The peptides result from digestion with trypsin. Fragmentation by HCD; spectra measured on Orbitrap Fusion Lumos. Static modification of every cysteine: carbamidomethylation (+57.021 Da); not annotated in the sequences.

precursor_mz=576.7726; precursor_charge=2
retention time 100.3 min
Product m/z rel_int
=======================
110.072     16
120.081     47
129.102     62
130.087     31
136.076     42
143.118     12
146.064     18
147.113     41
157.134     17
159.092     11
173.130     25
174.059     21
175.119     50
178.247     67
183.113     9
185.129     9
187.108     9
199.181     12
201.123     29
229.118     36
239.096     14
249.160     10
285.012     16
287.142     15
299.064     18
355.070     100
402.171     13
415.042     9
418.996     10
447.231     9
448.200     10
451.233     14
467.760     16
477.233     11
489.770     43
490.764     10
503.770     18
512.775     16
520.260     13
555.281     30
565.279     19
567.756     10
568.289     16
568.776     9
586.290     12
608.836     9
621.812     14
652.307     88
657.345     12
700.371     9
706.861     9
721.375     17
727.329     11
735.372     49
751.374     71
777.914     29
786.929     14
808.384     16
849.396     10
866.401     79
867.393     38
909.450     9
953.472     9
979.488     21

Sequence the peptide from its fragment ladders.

The neutral mass calculated from the precursor m/z 576.7726 and charge 2+ is 1151.531 Da.

The y ions, taken from the C-terminus, build up from water plus a proton (19.018):
y1 175.119: +156.101 = R
y3 451.233: +276.114 = possibly E + F (order not shown)
y4 565.279: +114.046 = N
y5 652.307: +87.028 = S
y6 751.374: +99.067 = V
y7 866.401: +115.027 = D
y8 979.488: +113.087 = L/I
From the end of the y ladder to the whole peptide (MH+): 173.05 = M with the terminal +42.01

b ions: N-terminus first, starting mass one proton (1.007):
b1 174.059: +173.052 = M with the terminal +42.01
b2 287.142: +113.083 = L/I
b3 402.171: +115.029 = D

From these steps alone: [Acetyl]-MLDVSN<gap 276.114>R. Any L could be I.

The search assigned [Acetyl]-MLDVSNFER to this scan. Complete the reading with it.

276.114: FE, 276.111 by calculation
Peptide mass: 1151.528 Da (calculated).

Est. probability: 0.99
Fragment matches: imm F (120.081), a1 (146.064), b1 (174.059), y1 (175.119), b2 (287.142), b3 (402.171), y3 (451.233), y4 (565.279), y5 (652.307), y6 (751.374), y7 (866.401), y8 (979.488)